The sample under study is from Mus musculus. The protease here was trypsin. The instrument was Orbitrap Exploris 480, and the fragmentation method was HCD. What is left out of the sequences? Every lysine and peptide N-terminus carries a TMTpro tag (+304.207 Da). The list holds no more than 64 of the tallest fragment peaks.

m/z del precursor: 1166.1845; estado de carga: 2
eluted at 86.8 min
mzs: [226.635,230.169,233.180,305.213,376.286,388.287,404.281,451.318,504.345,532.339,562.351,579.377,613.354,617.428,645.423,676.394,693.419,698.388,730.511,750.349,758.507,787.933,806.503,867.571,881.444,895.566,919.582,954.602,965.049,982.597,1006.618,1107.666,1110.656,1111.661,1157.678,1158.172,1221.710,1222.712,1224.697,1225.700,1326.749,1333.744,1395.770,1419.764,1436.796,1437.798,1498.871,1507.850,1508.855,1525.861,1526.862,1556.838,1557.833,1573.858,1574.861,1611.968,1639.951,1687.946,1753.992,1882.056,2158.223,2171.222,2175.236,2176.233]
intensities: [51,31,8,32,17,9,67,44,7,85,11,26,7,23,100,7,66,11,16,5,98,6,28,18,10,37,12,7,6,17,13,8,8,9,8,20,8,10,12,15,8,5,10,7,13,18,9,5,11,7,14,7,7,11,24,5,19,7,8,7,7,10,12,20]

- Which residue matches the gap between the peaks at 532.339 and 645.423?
  The separation is 113.084, consistent with leucine or isoleucine (L/I) at residue mass 113.084.

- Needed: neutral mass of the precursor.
  Evaluating 2 × (m/z − 1.00728) gives 2330.354 Da.

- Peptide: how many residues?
  15 amino acid residues.

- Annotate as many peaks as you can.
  {"y1 +K": 451.32, "y2 +Q": 579.38, "y3 +N": 693.42, "y4 +I": 806.50, "y5 +L": 919.58, "y6 +S": 1006.62, "y7 +T": 1107.67, "y8 +N": 1221.71, "y10 +SQ": 1436.80, "y11 +H": 1573.86, "b1 +V": 404.28, "b2 +Q": 532.34, "b3 +L": 645.42, "b4 +L": 758.51, "b5 +H": 895.57, "b6 +S": 982.60, "b7 +Q": 1110.66, "b8 +N": 1224.70, "b11 +TSL": 1525.86, "y2-NH3": 562.35, "y3-NH3": 676.39, "y10-NH3": 1419.76, "y11-NH3": 1556.84, "b11-H2O": 1507.85, "a1": 376.29, "a2": 504.35, "a3": 617.43, "a4": 730.51, "a5": 867.57, "a6": 954.60, "prec-NH3 2+": 1157.68, "intact tag": 305.21, "b7 isotope": 1111.66, "prec-NH3 2+ isotope": 1158.17, "y8 isotope": 1222.71, "b8 isotope": 1225.70, "y10 isotope": 1437.80, "y11-NH3 isotope": 1557.83}

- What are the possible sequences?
  VQLLHSQNTSLINQK [0.99]

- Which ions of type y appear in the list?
  y1, y2, y3, y4, y5, y6, y7, y8, y10 and y11.

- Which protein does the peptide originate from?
  Myosin-6 (Myh6, Q02566), residues 1715 to 1729; it is shared, with other genes numbering 1.

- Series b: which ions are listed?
  b1, b2, b3, b4, b5, b6, b7, b8 and b11.